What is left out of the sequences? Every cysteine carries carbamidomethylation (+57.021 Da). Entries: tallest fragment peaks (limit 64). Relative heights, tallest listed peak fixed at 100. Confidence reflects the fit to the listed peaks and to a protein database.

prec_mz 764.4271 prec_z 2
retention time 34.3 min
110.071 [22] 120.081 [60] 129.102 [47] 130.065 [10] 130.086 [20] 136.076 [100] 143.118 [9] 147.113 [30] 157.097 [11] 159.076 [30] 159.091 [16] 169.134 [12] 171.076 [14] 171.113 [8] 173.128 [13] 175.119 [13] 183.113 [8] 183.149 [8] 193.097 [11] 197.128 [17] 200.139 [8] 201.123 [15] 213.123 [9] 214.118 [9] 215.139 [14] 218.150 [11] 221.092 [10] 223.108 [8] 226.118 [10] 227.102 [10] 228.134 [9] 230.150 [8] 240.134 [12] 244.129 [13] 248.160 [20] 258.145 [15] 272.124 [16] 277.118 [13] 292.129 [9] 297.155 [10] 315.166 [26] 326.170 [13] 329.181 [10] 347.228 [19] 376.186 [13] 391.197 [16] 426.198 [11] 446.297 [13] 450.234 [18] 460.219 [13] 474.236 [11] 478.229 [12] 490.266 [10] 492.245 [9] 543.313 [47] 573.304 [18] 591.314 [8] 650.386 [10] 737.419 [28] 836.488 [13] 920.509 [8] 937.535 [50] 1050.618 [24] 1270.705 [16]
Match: TGVGYITVSGFVVTK, 0.99
Modified residues: none
Explained intensity: 71%
Cleavages seen: 12 of 14
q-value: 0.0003
From protein: Right handed beta helix domain-containing protein (G4993_17800, A0AAJ3FHH9)
Neutral mass: 1526.840 Da
Residues whose order the peaks leave open: T1-G2, G10-F11
Marked peaks: 120.08 imm F; 129.10 y1-H2O; 130.09 y1-NH3; 136.08 imm Y; 147.11 y1; 157.10 internal GV; 159.08 b2; 173.13 internal TV-CO; 183.11 internal TV-H2O; 193.10 internal GY-CO; 197.13 internal IT-H2O; 201.12 internal TV; 214.12 internal GVG; 215.14 internal IT; 221.09 internal GY; 226.12 internal VSG-H2O; 230.15 a3; 240.13 b3-H2O; 244.13 internal VSG; 248.16 y2; 258.15 b3; 292.13 internal SGF; 297.16 b4-H2O; 315.17 b4; 347.23 y3; 391.20 internal VSGF; 446.30 y4; 450.23 a5; 460.22 b5-H2O; 478.23 b5; 573.30 b6-H2O; 591.31 b6; 650.39 y6; 737.42 y7; 836.49 y8; 920.51 y9-NH3; 937.54 y9; 1050.62 y10; 1270.71 y12

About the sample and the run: Proteins were digested with trypsin. Acquisition details: instrument Q Exactive, fragmentation HCD.